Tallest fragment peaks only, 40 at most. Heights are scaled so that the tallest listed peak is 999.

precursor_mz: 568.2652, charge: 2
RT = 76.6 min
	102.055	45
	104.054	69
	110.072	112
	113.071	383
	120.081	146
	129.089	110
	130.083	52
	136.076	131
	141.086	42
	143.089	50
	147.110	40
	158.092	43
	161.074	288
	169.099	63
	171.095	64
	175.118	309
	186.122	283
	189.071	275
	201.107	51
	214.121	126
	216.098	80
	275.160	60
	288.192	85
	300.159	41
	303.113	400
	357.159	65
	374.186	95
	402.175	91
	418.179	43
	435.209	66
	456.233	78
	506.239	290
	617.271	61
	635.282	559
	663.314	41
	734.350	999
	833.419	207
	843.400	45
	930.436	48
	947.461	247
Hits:
- GMNVVEAMER | 99%
Molecular formula: C45H78N14O16S2 | Precursor mass error: -0.3 ppm | Intensity explained: 65% | Cleavages seen: 6 of 9 | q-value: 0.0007 | Peptide ends: one end was not made by the enzyme
Identified fragments: {"175.12": "y1+", "506.24": "y4+", "635.28": "y5+", "734.35": "y6+", "833.42": "y7+", "947.46": "y8+", "189.07": "b2+", "303.11": "b3+", "402.18": "b4+", "158.09": "y1-NH3+", "418.18": "y3-NH3+", "617.27": "y5-H2O+", "930.44": "y8-NH3+", "161.07": "a2+", "374.19": "a4+", "102.06": "immonium E", "104.05": "immonium M"}

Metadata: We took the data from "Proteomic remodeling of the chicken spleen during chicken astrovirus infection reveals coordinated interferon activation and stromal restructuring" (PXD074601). The specimen is from Gallus gallus. Spleen homogenized in SDS buffer, FASP digestion with trypsin/LysC after TCEP reduction and MMTS alkylation; nanoAcquity UPLC RP-18 160 min gradient, Q Exactive, data-dependent top-12 MS/MS, label-free quantification. Sample details: strain: specific-pathogen-free White Leghorn; material: spleen; time: 4 days post-infection. The protease here was trypsin. Source instrument: Q Exactive.